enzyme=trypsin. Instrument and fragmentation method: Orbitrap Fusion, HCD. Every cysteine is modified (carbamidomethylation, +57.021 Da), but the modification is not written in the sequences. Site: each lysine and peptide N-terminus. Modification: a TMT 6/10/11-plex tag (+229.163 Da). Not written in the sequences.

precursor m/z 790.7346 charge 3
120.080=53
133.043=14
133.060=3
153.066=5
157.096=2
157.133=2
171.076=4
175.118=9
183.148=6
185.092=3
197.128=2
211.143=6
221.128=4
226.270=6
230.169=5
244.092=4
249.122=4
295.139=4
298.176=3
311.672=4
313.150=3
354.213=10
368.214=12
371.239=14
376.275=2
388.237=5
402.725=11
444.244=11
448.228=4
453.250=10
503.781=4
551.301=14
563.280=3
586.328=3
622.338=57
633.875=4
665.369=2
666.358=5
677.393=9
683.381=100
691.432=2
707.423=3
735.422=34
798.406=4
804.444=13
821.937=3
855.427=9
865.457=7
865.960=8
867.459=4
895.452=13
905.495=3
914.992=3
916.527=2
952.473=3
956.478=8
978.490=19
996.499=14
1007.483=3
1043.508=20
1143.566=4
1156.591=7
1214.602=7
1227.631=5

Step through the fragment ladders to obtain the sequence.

The precursor at m/z 790.7346, charge 3+, has a neutral mass of 2369.182 Da.

Start at 19.018 (water plus a proton) and follow the y series from the C-terminus:
y1 175.118: +156.100 = R
y3 371.239: +196.121 = tentatively P + V, order unknown
y5 586.328: +215.089 = tentatively N + T, or Q + S, order unknown
y6 683.381: +97.053 = P
y7 798.406: +115.025 = D
y8 855.427: +57.021 = G
y9 956.478: +101.051 = T
y10 1043.508: +87.030 = S
y11 1156.591: +113.083 = L/I
y12 1227.631: +71.040 = A
Remainder from the last y ion to MH+: 1142.56 = a gap (residues unknown)

Starting from a proton (1.007), the b series reads from the N-terminus:
b2 388.237: +387.230 = tentatively A + S, or G + T, after taking off the terminal +229.16, order unknown
b3 551.301: +163.064 = Y
b4 622.338: +71.037 = A
b5 735.422: +113.084 = L/I
b6 895.452: +160.030 = C(+57.02)
b7 996.499: +101.047 = T
b8 1143.566: +147.067 = F
b9 1214.602: +71.036 = A

Partial sequence: {387.230}YALCTFALSTGDP{215.089}{196.121}R. Any L could be I.

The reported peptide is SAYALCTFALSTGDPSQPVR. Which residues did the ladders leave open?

[+229.1629]-SA accounts for the 387.230 gap (calc. 387.232).
SQ accounts for the 215.089 gap (calc. 215.091).
PV accounts for the 196.121 gap (calc. 196.121).
Calculated mass 2369.189 Da; observed 2369.182 Da.

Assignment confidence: 0.99
Fragment matches: 120.08 [imm. F], 133.04 [imm. C(cam)], 157.10 [internal PS-CO], 175.12 [y1], 185.09 [internal PS], 197.13 [internal PV], 221.13 [internal TF-CO], 230.17 [tag ion], 249.12 [internal TF], 295.14 [internal PSQ-H2O], 313.15 [internal PSQ], 354.21 [y3-NH3], 371.24 [y3], 388.24 [b2], 551.30 [b3], 586.33 [y5], 622.34 [b4], 665.37 [y6-H2O], 666.36 [y6-NH3], 683.38 [y6], 707.42 [a5], 735.42 [b5], 798.41 [y7], 855.43 [y8], 867.46 [a6], 895.45 [b6], 956.48 [y9], 978.49 [b7-H2O], 996.50 [b7], 1043.51 [y10], 1143.57 [b8], 1156.59 [y11], 1214.60 [b9], 1227.63 [y12]